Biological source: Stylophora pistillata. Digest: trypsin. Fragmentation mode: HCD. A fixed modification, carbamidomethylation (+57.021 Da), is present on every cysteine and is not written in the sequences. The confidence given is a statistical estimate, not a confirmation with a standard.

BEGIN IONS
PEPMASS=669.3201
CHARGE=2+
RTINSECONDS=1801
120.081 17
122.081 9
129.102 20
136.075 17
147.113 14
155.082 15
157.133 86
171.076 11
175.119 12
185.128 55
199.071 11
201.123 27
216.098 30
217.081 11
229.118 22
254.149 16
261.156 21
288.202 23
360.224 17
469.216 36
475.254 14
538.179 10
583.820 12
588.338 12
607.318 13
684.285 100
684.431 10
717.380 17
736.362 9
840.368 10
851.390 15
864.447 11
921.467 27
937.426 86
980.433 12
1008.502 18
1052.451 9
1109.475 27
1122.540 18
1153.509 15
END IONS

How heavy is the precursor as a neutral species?
1336.626 Da. Working: subtract the proton mass 1.00728 from the m/z, then multiply by 2.

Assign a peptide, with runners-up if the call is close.
TNNSGFEIDVGGK
Probability correct: 99%

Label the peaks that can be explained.
120.081 = imm. F, 129.102 = y1-H2O, 147.113 = y1, 199.071 = b2-NH3, 216.098 = b2, 261.156 = y3, 360.224 = y4, 475.254 = y5, 588.338 = y6, 717.380 = y7, 864.447 = y8, 921.467 = y9, 1008.502 = y10, 1122.540 = y11

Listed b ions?
b2.